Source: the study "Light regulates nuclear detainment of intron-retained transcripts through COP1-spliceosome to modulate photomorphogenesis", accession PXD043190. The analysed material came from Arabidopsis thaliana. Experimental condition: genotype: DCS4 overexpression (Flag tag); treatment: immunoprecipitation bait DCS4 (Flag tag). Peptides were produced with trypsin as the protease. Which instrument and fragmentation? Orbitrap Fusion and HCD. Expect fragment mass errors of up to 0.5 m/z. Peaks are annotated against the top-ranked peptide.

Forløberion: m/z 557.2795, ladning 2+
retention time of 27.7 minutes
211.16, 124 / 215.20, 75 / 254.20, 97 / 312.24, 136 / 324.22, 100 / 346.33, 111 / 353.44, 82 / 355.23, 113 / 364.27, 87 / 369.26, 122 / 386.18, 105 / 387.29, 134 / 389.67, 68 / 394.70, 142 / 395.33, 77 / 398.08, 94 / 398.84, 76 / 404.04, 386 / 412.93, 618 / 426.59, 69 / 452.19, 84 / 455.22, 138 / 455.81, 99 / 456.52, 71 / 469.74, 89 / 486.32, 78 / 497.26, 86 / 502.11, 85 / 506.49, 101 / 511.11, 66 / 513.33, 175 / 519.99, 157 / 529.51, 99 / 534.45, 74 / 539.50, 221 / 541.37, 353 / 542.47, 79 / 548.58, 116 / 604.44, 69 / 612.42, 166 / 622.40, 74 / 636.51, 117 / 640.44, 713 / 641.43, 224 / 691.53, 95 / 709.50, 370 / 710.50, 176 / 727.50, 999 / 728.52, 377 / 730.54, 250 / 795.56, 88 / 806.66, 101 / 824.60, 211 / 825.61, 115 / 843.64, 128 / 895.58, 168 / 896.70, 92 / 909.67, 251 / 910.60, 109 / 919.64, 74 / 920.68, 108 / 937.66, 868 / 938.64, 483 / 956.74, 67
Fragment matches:
710.50	y7+
541.37	b5+
640.44	b6+
727.50	b7+
824.60	b8+
412.93	b8++
937.66	b9+
622.40	b6-H2O+
709.50	b7-H2O+
919.64	b9-H2O+
612.42	a6+
387.29	y4+ or b4-NH3+
548.58	parent-H2O++
542.47	b5+ isotope
641.43	b6+ isotope
728.52	b7+ isotope
825.61	b8+ isotope
938.64	b9+ isotope
Peptide: STSQHVSPITG
Certainty: secure
Could also be: -
Calculated mass: 1112.5462 Da | Source protein: Small ribosomal subunit protein bS16cy (RPS16-1, O65686) | Organism: Arabidopsis thaliana | Precursor neutral mass: 1112.544 Da | Order not fixed by the main ion series: S1-Q4, T10-G11